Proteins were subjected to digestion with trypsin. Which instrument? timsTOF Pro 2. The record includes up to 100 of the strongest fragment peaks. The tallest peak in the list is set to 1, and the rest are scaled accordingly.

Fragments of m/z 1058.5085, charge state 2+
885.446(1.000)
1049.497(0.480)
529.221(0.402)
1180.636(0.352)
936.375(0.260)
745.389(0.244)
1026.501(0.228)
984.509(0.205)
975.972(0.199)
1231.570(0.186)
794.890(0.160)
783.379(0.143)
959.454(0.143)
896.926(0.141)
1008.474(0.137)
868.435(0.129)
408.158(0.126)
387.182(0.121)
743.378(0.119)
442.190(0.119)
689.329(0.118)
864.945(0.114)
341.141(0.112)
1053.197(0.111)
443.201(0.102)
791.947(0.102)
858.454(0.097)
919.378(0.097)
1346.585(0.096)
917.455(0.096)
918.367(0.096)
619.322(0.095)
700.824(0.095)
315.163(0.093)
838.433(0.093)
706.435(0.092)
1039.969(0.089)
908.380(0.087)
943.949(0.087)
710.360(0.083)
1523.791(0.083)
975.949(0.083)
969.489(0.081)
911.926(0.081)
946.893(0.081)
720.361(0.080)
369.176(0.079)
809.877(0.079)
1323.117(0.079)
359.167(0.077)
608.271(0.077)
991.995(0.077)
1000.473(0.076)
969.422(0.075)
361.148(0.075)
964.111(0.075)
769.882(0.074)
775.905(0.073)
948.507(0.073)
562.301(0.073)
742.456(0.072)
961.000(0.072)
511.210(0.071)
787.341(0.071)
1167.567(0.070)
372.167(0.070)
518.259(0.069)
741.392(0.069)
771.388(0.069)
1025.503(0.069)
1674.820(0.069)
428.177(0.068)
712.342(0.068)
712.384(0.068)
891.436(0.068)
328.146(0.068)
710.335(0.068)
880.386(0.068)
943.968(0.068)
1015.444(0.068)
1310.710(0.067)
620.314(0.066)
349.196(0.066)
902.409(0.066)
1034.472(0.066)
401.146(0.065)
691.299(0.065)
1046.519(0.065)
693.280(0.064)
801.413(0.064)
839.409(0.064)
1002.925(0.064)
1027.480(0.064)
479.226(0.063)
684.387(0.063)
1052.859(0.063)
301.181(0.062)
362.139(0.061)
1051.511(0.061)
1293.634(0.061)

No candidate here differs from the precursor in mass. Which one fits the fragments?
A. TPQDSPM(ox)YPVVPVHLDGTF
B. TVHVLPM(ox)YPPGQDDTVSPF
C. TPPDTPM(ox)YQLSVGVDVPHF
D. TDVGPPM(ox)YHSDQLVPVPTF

Answer: A

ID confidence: 0.99
Fragment annotation: y6+ 689.329, y8+ 885.446, y9+ 984.509, y11+ 1180.636, y15+ 1674.820, y17++ 959.454, b4+ 442.190, b5+ 529.221, b8+ 936.375, b11+ 1231.570, b15++ 839.409, b16++ 896.926, b18++ 975.972, y14-CH4SO+ 1523.791, b5-H2O+ 511.210, b6-H2O+ 608.271, b8-H2O+ 918.367, b11-CH4SO+ 1167.567, a8+ 908.380, parent-CH4SO++ 1026.501, parent-H2O++ 1049.497, internal PM(ox)Y 408.158, internal PQDS 428.177, internal PVHLD 562.301, internal PVHLDG 619.322, b8-H2O+ iso1 919.378